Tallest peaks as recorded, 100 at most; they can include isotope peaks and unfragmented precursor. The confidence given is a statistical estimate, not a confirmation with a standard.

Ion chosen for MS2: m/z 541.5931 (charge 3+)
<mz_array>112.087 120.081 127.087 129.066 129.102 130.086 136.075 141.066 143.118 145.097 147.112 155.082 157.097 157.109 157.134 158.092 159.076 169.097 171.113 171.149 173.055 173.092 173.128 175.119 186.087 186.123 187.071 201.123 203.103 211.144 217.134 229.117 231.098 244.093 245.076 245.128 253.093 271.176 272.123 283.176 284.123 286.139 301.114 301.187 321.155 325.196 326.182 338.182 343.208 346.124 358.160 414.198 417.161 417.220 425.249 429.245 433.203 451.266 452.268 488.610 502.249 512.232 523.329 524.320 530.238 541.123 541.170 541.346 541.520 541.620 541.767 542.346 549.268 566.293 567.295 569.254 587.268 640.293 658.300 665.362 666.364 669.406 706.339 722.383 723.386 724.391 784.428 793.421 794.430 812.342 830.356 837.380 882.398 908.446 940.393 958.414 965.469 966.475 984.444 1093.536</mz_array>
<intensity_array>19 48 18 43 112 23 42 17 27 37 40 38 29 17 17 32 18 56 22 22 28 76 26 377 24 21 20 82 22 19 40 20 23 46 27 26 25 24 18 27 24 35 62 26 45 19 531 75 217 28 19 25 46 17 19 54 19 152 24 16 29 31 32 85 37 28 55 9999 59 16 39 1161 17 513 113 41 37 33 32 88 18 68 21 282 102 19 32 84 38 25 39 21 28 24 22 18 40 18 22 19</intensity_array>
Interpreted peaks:
  175.119 y(1)+ +R
  338.182 y(2)+ +Y
  451.266 y(3)+ +I
  566.293 y(4)+ +D
  665.362 y(5)+ +V
  722.383 y(6)+ +G
  793.421 y(7)+ +A
  908.446 y(8)+ +D
  965.469 y(9)+ +G
  1093.536 y(11)+ +GA
  173.092 b(2)+ +AT
  417.161 b(4)+ +ED
  587.268 b(6)+ +LG
  658.300 b(7)+ +A
  830.356 b(9)+ +GD
  958.414 b(11)+ +AG
  157.109 y(1)-H2O+
  158.092 y(1)-NH3+
  321.155 y(2)-NH3+
  549.268 y(4)-NH3+
  155.082 b(2)-H2O+
  284.123 b(3)-H2O+
  512.232 b(5)-H2O+
  569.254 b(6)-H2O+
  640.293 b(7)-H2O+
  812.342 b(9)-H2O+
  940.393 b(11)-H2O+
  145.097 a(2)+
  129.102 GV-CO internal
  143.118 LG-CO internal
  157.097 GV internal
  159.076 DA-CO internal
  171.113 LG internal
  173.055 GD internal
  187.071 DA internal
  201.123 DL-CO internal
  203.103 TE-CO internal
  229.117 DL internal
  231.098 TE internal
  244.093 AGD internal
  245.076 ED internal
  272.123 GVD internal
  286.139 DLG internal
  301.114 GAGD internal
  346.124 TED internal
  358.160 EDL internal
  112.087 immonium R-NH3
  136.075 immonium Y
  452.268 y(3)+ M+1
  567.295 y(4)+ M+1
  666.364 y(5)+ M+1
  723.386 y(6)+ M+1
  724.391 y(6)+ M+2
  794.430 y(7)+ M+1
  966.475 y(9)+ M+1
Hits:
1. ATEDLGAGDAGVDIYR	high, 99%
Calculated monoisotopic mass: 1621.7584 Da
Precursor mass error: -0.6 ppm
Intensity explained: 20%
From protein: DNA-directed RNA polymerase subunit beta (rpoB, A1B015)
Order taken from the database: A1-T2, E3-D4
Probable co-eluting peptide: AGGIDPAAALAR (2+), giving b(2)+ 129.066, b(3)+ 186.087, b(5)+ 414.198, y(7)+ 669.406, y(8)+ 784.428

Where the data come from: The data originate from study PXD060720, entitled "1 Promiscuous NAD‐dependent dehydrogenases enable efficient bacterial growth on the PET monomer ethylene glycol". This sample is of Paracoccus denitrificans SD1 origin. The sample: material: cells. Enzymatic digestion was performed using trypsin. Data were collected with HCD fragmentation on Orbitrap Exploris 480.